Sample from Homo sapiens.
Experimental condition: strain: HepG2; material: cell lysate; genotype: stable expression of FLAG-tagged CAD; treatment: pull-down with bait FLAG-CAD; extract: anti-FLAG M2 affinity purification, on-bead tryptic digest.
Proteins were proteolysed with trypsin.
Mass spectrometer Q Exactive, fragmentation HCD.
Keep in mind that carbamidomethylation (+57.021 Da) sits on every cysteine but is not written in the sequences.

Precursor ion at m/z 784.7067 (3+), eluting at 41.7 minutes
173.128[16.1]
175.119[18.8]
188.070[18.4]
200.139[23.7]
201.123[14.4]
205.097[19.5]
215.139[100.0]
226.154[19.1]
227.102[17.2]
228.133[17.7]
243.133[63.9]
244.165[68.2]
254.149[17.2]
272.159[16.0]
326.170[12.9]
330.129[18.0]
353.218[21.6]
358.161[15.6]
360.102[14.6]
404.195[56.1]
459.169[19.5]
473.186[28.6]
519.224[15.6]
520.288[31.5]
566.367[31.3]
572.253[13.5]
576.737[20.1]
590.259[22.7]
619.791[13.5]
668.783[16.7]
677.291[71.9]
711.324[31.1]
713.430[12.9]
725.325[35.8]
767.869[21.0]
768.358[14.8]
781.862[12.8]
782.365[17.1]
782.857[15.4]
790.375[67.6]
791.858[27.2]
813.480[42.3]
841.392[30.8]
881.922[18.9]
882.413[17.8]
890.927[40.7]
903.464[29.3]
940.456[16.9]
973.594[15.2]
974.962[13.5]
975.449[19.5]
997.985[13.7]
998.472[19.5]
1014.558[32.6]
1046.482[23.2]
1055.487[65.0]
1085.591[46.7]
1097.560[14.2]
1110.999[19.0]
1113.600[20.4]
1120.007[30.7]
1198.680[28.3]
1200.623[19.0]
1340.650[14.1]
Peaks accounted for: 244.165: y2 +PK; 404.195: y3 +C; 519.224: y4 +D; 590.259: y5 +A; 677.291: y6 +S; 790.375: y7 +L; 903.464: y8 +I; 1113.600: y10 +PL; 1200.623: y11 +S; 791.858: y14^2+ +TQD[Cation:Ca]; 841.392: y15^2+ +V; 890.927: y16^2+ +V; 940.456: y17^2+ +V; 1055.487: y19^2+ +DD; 1120.007: y20^2+ +E; 243.133: b2 +IE; 358.161: b3 +D; 473.186: b4 +D; 572.253: b5 +V; 226.154: y2-H2O; 782.857: y14-H2O^2+; 881.922: y16-H2O^2+; 882.413: y16-NH3^2+; 1046.482: y19-H2O^2+; 1110.999: y20-H2O^2+; 215.139: a2; 173.128: int VT-CO; 201.123: int VT; 254.149: int LSA-H2O; 272.159: int LSA; 330.129: int DDV; 360.102: int EDD; 459.169: int EDDV
Sequences that fit:
1. IEDDVVVTQDSPLILSADCPK plus a calcium ion in place of two protons (+37.947 Da), site not determined (90%)
From protein: Xaa-Pro aminopeptidase 3 (XPNPEP3, Q9NQH7); Position in protein: 474-494; Organism: Homo sapiens; Measured neutral mass: 2351.098 Da